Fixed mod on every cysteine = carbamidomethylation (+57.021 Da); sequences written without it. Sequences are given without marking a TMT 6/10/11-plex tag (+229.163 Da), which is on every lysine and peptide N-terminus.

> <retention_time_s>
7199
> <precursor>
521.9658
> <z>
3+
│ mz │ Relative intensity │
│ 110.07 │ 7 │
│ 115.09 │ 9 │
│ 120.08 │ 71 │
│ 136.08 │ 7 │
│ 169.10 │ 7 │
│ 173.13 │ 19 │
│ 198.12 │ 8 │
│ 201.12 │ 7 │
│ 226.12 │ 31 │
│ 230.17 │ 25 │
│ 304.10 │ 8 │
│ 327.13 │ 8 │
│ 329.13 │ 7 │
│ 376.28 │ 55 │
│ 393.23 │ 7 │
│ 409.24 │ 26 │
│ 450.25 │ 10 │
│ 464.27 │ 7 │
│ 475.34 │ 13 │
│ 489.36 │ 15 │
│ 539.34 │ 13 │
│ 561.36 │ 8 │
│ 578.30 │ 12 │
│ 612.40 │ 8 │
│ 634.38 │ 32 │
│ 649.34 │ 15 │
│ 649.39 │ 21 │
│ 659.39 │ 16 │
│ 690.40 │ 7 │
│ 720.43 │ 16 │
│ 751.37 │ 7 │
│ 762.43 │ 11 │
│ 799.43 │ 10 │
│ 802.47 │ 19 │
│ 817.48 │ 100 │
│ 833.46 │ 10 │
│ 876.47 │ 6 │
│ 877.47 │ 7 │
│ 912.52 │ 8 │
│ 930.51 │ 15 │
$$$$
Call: YQIPALAQAGFR 0.99
Formula: C70[13C]4H115N18[15N]O18 | Monoisotopic mass: 1562.8772 Da | Precursor mass error: -1.0 ppm | Explained intensity: 34% | Protein: AB hydrolase-1 domain-containing protein (EPHX2, A0ABI7ZL20) | Protein positions: 275-286 | Taxon: Felis catus | Neutral mass: 1562.876 Da | Stretches of unproven order: Q2-I3, A9-R12
Interpreted peaks: y4 450.25; y5 +Q 578.30; y6 +A 649.34; y7 +L 762.43; y8 +A 833.46; y9 +P 930.51; b1 +Y 393.23; b3 +QI 634.38; b5 +PA 802.47; immonium F 120.08; immonium Y 136.08; whole tag 230.17

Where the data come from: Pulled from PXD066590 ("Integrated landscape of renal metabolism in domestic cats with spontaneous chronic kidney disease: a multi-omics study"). Taxonomy: Felis catus. Sample conditions: material: kidney medulla. Digest: trypsin. The peptides were measured on Orbitrap Fusion Lumos.